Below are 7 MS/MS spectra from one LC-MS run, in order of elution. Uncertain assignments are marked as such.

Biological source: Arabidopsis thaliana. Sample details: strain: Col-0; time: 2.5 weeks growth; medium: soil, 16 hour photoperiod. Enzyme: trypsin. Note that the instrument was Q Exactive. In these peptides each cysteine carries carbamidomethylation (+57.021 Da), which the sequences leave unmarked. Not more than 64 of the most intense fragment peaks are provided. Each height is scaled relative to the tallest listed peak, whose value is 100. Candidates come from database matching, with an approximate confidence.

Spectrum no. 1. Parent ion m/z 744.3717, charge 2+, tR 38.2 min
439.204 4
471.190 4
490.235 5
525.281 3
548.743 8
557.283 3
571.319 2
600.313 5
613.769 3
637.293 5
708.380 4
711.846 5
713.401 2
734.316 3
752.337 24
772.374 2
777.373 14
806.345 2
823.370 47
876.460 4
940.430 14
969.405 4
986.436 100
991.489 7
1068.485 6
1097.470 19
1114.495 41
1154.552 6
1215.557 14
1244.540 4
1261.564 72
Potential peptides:
* LIFQYAS(fo)FNNSR (0.80)
* LIFQYASFNNS(fo)R (0.05)
Same sequence; the site is what is uncertain.
Source protein: Photosystem II protein D1 (psbA, P83755)
Peak annotations (top candidate): 490.235 -> y4; 752.337 -> y6; 823.370 -> y7; 986.436 -> y8; 1114.495 -> y9; 1261.564 -> y10; 734.316 -> y6-H2O; 806.345 -> y7-NH3; 969.405 -> y8-NH3; 1097.470 -> y9-NH3; 548.743 -> y9-H2O²⁺; 1244.540 -> y10-NH3

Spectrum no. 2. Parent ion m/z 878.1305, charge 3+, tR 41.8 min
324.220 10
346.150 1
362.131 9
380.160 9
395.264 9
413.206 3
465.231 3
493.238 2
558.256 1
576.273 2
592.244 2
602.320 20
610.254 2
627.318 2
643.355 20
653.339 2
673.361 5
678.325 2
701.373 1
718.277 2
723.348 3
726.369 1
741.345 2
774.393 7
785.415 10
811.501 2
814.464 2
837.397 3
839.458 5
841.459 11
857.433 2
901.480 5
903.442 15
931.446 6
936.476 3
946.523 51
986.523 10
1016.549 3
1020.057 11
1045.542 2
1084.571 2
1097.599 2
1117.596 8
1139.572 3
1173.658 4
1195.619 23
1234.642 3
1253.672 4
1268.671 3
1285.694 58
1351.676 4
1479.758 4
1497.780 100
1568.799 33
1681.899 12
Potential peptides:
* YSEITFPILAPDPATNKDVH(ox)FLK (0.30)
Peak annotations: 1016.549 -> y8; 1117.596 -> y9; 1285.694 -> y11; 643.355 -> y11²⁺; 1497.780 -> y13; 1568.799 -> y14; 1681.899 -> y15; 841.459 -> y15²⁺; 946.523 -> y17²⁺; 1020.057 -> y18²⁺; 493.238 -> b4; 741.345 -> b6; 1268.671 -> y11-NH3; 1479.758 -> y13-H2O; 362.131 -> b3-H2O; 576.273 -> b5-H2O; 723.348 -> b6-H2O; 1234.642 -> b22-H2O²⁺; 395.264 -> int(PILA)

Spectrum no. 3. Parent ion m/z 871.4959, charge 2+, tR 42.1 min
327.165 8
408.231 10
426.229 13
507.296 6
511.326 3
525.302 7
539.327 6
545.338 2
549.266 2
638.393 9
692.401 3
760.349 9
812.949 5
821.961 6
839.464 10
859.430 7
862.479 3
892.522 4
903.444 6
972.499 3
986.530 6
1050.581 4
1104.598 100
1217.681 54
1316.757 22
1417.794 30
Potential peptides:
* VPQTVLPDTVFEAVVK (0.99)
Mass error: +6.3 ppm
Source protein: Cytochrome f (petA, P56771)
Peak annotations: 545.338 -> y5; 692.401 -> y6; 892.522 -> y8; 1104.598 -> y10; 1217.681 -> y11; 1316.757 -> y12; 1417.794 -> y13; 821.961 -> y15²⁺; 426.229 -> b4; 525.302 -> b5; 638.393 -> b6; 1050.581 -> b10; 812.949 -> y15-H2O²⁺; 408.231 -> b4-H2O; 507.296 -> b5-H2O; 862.479 -> prec-H2O²⁺; 327.165 -> int(PQT)

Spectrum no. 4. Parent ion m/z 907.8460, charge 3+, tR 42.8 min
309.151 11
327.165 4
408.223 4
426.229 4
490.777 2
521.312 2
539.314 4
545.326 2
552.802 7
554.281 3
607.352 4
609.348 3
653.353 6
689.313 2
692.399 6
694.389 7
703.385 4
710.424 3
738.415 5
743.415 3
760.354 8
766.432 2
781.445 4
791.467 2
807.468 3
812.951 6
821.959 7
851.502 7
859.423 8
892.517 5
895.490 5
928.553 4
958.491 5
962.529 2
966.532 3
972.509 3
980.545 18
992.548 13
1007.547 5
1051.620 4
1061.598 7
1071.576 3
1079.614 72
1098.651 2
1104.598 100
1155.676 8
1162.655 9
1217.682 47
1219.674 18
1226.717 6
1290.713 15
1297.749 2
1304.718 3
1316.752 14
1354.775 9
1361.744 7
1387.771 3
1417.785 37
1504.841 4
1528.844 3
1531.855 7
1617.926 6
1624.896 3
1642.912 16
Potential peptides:
* LANKPVDIEVPQTVLPDTVFEAVVK (0.99)
Mass error: +5.9 ppm
Source protein: Cytochrome f (petA, P56771)
Peak annotations: 545.326 -> y5; 692.399 -> y6; 791.467 -> y7; 892.517 -> y8; 1007.547 -> y9; 1104.598 -> y10; 552.802 -> y10²⁺; 1217.682 -> y11; 609.348 -> y11²⁺; 1316.752 -> y12; 1642.912 -> y15; 821.959 -> y15²⁺; 992.548 -> y18²⁺; 738.415 -> b7; 851.502 -> b8; 980.545 -> b9; 490.777 -> b9²⁺; 1079.614 -> b10; 1304.718 -> b12; 703.385 -> b13²⁺; 1504.841 -> b14; 1617.926 -> b15; 1624.896 -> y15-H2O; 812.951 -> y15-H2O²⁺; 962.529 -> b9-H2O; 1061.598 -> b10-H2O; 1387.771 -> b13-H2O; 694.389 -> b13-H2O²⁺; 710.424 -> a7; 1051.620 -> a10; 327.165 -> int(PQT); 554.281 -> int(PVDIE); 653.353 -> int(PVDIEV); 689.313 -> int(PDTVFE)

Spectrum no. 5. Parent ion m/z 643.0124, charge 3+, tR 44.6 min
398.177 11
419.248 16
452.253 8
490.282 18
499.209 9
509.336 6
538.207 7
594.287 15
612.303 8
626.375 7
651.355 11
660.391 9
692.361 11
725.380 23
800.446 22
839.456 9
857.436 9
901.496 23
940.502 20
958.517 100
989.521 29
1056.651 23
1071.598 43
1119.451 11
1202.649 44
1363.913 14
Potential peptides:
* DPNATIIMLGTGT(-h2o)GIAPFR (0.80)
* DPNATIIMLGT(-h2o)GTGIAPFR (0.05)
Same sequence; the site is what is uncertain.
Peak annotations (top candidate): 419.248 -> y3; 490.282 -> y4; 660.391 -> y6; 800.446 -> y8; 901.496 -> y9; 958.517 -> y10; 1071.598 -> y11; 1202.649 -> y12; 398.177 -> b4; 499.209 -> b5; 612.303 -> b6; 725.380 -> b7; 940.502 -> y10-H2O; 594.287 -> b6-H2O

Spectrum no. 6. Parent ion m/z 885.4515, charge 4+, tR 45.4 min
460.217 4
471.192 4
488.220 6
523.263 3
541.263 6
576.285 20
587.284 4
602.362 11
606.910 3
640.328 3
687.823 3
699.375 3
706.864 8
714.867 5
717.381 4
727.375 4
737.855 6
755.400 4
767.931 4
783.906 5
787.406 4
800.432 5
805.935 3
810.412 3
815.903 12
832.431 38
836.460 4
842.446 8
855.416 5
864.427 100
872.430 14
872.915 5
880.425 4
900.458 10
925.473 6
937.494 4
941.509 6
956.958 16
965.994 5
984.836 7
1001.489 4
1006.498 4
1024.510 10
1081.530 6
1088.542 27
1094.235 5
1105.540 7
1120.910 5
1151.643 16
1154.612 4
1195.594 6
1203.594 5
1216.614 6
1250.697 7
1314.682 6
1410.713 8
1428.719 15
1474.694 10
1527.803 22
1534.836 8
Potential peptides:
* M(diox)NPLVSLLHLYDVVNAPGVTADVSH(ox)MDTGAVVR (0.35)
* M(diox)NPLVSLLHLYDVVNAPGVTADVSHM(ox)DTGAVVR (0.05)
Same sequence; the site is what is uncertain.
Peak annotations (top candidate): 602.362 -> y6; 717.381 -> y7; 1001.489 -> y9; 1474.694 -> y14; 737.855 -> y14²⁺; 815.903 -> y16²⁺; 864.427 -> y17²⁺; 956.958 -> y19²⁺; 1006.498 -> y20²⁺; 880.425 -> y25³⁺; 984.836 -> y28³⁺; 488.220 -> b4; 587.284 -> b5; 787.406 -> b7; 1428.719 -> b12; 714.867 -> b12²⁺; 1527.803 -> b13; 699.375 -> y7-H2O; 855.416 -> y17-H2O²⁺; 471.192 -> b4-NH3; 1410.713 -> b12-H2O; 755.400 -> b13-H2O²⁺; 1024.510 -> b19-NH3²⁺; 541.263 -> int(PGVTAD)

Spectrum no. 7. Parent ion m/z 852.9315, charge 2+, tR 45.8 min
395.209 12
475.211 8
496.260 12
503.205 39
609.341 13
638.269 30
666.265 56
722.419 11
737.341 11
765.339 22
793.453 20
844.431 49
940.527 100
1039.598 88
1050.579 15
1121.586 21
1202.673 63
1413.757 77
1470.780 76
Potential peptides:
* HN(-nh3)GPNYVFALLTGYR (0.75)
Peak annotations: 395.209 -> y3; 496.260 -> y4; 609.341 -> y5; 722.419 -> y6; 793.453 -> y7; 940.527 -> y8; 1039.598 -> y9; 1202.673 -> y10; 1413.757 -> y12; 1470.780 -> y13; 503.205 -> b5; 666.265 -> b6; 765.339 -> b7; 475.211 -> a5; 638.269 -> a6; 737.341 -> a7; 844.431 -> prec-NH3²⁺